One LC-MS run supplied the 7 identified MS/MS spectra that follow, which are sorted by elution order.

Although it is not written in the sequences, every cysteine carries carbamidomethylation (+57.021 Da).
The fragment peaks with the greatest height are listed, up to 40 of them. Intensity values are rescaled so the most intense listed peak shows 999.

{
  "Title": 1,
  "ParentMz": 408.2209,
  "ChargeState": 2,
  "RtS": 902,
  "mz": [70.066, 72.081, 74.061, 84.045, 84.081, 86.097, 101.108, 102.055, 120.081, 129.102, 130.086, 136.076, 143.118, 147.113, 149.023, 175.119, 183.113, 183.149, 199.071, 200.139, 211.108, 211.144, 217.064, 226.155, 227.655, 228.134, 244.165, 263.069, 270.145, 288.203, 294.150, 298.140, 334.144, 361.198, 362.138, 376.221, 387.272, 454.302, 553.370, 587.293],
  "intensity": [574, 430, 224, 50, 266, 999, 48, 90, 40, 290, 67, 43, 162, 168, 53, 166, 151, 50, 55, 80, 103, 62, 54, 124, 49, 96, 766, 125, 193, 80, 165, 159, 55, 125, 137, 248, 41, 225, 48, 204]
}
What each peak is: y_1 +K = 147.113, y_2 +P = 244.165, y_4 +PL = 454.302, y_4++ = 227.655, y_5 +V = 553.370, b_2 +M(ox)D = 263.069, b_3 +V = 362.138, y_1-H2O = 129.102, y_1-NH3 = 130.086, y_2-H2O = 226.155, b_2-CH4SO = 199.071, b_3-CH4SO = 298.140, a_3 = 334.144, p-CH4SO++ = 376.221, internal PL-CO = 183.149, internal PL = 211.144, immonium P = 70.066, immonium V = 72.081, immonium K-NH3 = 84.081, immonium L/I = 86.097, immonium K = 101.108
Rank 1: M(ox)DVPLPK
Match probability: 0.95
Next best: none close

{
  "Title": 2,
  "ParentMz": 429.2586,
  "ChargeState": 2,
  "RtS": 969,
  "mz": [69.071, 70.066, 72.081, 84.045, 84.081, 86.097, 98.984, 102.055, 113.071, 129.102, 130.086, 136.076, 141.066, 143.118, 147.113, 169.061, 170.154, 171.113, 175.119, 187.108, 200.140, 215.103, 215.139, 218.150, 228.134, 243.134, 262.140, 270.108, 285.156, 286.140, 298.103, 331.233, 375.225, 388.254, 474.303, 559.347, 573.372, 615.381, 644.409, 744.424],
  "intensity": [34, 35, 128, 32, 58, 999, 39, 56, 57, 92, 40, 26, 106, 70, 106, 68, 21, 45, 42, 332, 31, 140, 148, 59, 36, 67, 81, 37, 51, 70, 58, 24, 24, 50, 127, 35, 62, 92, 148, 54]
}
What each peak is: y_1 +K = 147.113, y_2 +A = 218.150, y_3 +L = 331.233, y_4 +G = 388.254, y_6 +NL = 615.381, y_7 +E = 744.424, b_2 +IE = 243.134, y_1-H2O = 129.102, y_1-NH3 = 130.086, y_2-H2O = 200.140, a_2 = 215.139, internal LG-CO = 143.118, internal LG = 171.113, internal NL = 228.134, internal NLG = 285.156, immonium E-H2O = 84.045, immonium K-NH3 = 84.081, immonium L/I = 86.097, immonium E = 102.055
Rank 1: IENLGLAK
Match probability: 0.99
Next best: none close

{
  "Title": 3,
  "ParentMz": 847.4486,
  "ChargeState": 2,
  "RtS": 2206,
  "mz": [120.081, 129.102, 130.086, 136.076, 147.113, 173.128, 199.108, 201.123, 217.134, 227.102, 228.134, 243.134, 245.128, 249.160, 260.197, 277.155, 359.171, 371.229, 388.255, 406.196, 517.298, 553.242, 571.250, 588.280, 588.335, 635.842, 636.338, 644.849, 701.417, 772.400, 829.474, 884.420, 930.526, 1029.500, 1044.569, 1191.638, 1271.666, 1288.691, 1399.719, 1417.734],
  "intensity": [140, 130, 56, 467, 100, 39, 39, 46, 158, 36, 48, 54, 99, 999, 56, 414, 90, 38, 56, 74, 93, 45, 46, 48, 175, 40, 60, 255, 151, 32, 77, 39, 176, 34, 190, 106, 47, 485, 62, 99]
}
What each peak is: y_1 +K = 147.113, y_2 +L = 260.197, y_3 +Q = 388.255, y_4 +E = 517.298, y_5 +A = 588.335, y_6 +L = 701.417, y_7 +Q = 829.474, y_8 +T = 930.526, y_9 +N = 1044.569, y_10 +F = 1191.638, y_11 +P = 1288.691, y_11++ = 644.849, y_12 +E = 1417.734, b_2 +YI = 277.155, b_3 +E = 406.196, y_1-H2O = 129.102, y_1-NH3 = 130.086, y_3-NH3 = 371.229, y_11-NH3 = 1271.666, y_11-H2O++ = 635.842, y_11-NH3++ = 636.338, y_12-H2O = 1399.719, a_2 = 249.160, internal EP-CO = 199.108, internal PF-CO = 217.134, internal EP = 227.102, internal IE = 243.134, internal PF = 245.128, internal PFN = 359.171, internal PFNTQ = 588.280, immonium F = 120.081, immonium Y = 136.076
Rank 1: YIEPFNTQLAEQLK
Match probability: 0.99
Next best: none close

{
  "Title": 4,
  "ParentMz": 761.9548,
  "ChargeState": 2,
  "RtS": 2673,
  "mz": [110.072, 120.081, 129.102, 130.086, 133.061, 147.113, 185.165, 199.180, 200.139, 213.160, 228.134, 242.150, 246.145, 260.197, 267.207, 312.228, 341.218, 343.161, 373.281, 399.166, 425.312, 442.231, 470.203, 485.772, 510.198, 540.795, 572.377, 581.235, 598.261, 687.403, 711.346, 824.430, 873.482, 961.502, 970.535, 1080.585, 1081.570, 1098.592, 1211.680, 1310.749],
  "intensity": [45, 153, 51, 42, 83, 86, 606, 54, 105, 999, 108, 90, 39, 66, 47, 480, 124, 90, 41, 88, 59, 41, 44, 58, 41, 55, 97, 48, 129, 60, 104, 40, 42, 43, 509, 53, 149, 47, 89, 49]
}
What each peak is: y_1 +K = 147.113, y_2 +L = 260.197, y_3 +I = 373.281, y_5 +AQ = 572.377, y_6 +D = 687.403, y_7 +W = 873.482, y_8 +P = 970.535, y_8++ = 485.772, y_9 +Q = 1098.592, y_10 +I = 1211.680, y_11 +V = 1310.749, b_2 +VI = 213.160, b_3 +V = 312.228, b_4 +I = 425.312, y_1-H2O = 129.102, y_1-NH3 = 130.086, y_9-H2O = 1080.585, y_9-NH3 = 1081.570, y_9-H2O++ = 540.795, a_2 = 185.165, internal IQ = 242.150, internal VIQ = 341.218, internal PWD = 399.166, internal PWDA = 470.203, internal PWDAQ = 598.261, internal PWDAQI = 711.346
Rank 1: VIVIQPWDAQILK
Match probability: 0.99
Next best: none close

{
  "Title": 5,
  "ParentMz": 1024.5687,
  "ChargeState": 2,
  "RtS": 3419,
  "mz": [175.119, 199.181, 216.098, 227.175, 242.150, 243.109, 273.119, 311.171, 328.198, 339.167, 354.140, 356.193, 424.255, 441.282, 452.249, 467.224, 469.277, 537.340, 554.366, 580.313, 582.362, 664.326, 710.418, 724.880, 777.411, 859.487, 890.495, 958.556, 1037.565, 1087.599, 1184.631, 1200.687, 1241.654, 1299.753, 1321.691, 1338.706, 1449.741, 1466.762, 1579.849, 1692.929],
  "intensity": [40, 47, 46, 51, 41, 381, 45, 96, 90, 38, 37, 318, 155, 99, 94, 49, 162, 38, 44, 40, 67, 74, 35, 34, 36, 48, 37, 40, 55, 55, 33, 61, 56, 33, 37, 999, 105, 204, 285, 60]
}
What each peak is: y_1 +R = 175.119, y_6 = 664.326, y_7 +L = 777.411, y_8 +L = 890.495, y_9 +F = 1037.565, y_10 +F = 1184.631, y_11 +G = 1241.654, y_12 +P = 1338.706, y_13 +Q = 1466.762, y_14 +L = 1579.849, y_15 +I = 1692.929, b_3 +GGQ = 243.109, b_4 +L = 356.193, b_5 +I = 469.277, b_6 +L = 582.362, b_7 +Q = 710.418, y_12-NH3 = 1321.691, y_13-NH3 = 1449.741, y_13-H2O++ = 724.880, b_4-NH3 = 339.167, b_5-NH3 = 452.249, a_4 = 328.198, a_5 = 441.282, a_6 = 554.366, internal LI-CO = 199.181, internal LI = 227.175, internal QL = 242.150
Rank 1: GGQLILQPGFFLLGTTTER
Match probability: 0.99
Next best: none close
Likely co-fragmented peptide: SQGVETM(ox)VLEVGELLNSVK (2+), giving b_2 = 216.098, b_3 = 273.119, y_8 = 859.487, y_9 = 958.556, y_10 = 1087.599, y_11 = 1200.687, y_12 = 1299.753

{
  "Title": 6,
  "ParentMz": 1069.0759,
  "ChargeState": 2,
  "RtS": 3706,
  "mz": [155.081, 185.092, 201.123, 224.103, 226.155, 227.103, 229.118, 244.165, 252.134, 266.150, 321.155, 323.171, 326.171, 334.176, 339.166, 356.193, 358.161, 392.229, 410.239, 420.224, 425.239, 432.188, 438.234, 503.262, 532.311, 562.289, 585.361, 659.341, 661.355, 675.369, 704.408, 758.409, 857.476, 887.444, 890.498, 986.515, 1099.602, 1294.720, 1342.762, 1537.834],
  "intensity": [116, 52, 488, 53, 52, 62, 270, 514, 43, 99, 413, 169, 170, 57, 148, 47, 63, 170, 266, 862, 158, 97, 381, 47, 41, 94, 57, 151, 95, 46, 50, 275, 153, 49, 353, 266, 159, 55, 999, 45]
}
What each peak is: y_2 +PK = 244.165, y_5 +VEI = 585.361, y_12 = 1342.762, y_17++ = 890.498, b_2 +DI = 229.118, b_3 +E = 358.161, y_2-H2O = 226.155, a_2 = 201.123, internal PGP = 252.134, internal VPE = 326.171, internal VYA = 334.176, internal PGPS = 339.166, internal VPEV = 425.239, internal PGPSV = 438.234, internal PEVVYA = 659.341
Rank 1: DIEPGPSVPEVVYAVVEIPK
Match probability: 0.90
Next best: none close

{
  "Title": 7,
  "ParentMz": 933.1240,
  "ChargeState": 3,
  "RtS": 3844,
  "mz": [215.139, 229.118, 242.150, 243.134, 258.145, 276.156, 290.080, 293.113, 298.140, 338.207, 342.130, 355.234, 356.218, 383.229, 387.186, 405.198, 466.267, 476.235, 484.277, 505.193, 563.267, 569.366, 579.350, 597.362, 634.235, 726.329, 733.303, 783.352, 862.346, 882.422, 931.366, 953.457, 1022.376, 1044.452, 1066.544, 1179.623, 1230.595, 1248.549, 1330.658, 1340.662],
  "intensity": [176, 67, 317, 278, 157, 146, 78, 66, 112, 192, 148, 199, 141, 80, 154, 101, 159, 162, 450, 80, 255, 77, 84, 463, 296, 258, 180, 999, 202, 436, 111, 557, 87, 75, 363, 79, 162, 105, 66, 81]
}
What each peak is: y_2 +EK = 276.156, y_3 +E = 405.198, y_4 +A = 476.235, y_5 +S = 563.267, y_6 +Y = 726.329, y_7 +G = 783.352, y_8 +V = 882.422, y_9 +A = 953.457, y_10 +I = 1066.544, y_11 +I = 1179.623, b_2 +EI = 243.134, b_3 +L = 356.218, b_4 +Q = 484.277, b_5 +I = 597.362, b_10 = 1230.595, y_2-H2O = 258.145, y_3-H2O = 387.186, b_3-H2O = 338.207, b_4-H2O = 466.267, b_5-H2O = 579.350, a_2 = 215.139, a_5 = 569.366, internal EV = 229.118, internal LQ = 242.150, internal EC = 290.080, internal EY = 293.113, internal PDE = 342.130, internal ILQ = 355.234, internal PDEY = 505.193, internal PDEYE = 634.235, internal PDEYEV = 733.303
Rank 1: EILQIPDEYEVECIIAVGYSAEEK
Match probability: 0.99
Next best: none close

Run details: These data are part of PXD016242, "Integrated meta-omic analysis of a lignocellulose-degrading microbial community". Experimental condition: organism: SEM1b microbial consortium (Ruminiclostridium thermocellum, Coprothermobacter proteolyticus, Methanothermobacter thermautotrophicus and others); material: cells from culture; medium: spruce cellulose medium; time: 13 h. The peptides result from digestion with trypsin. Data were collected with HCD fragmentation on Q Exactive.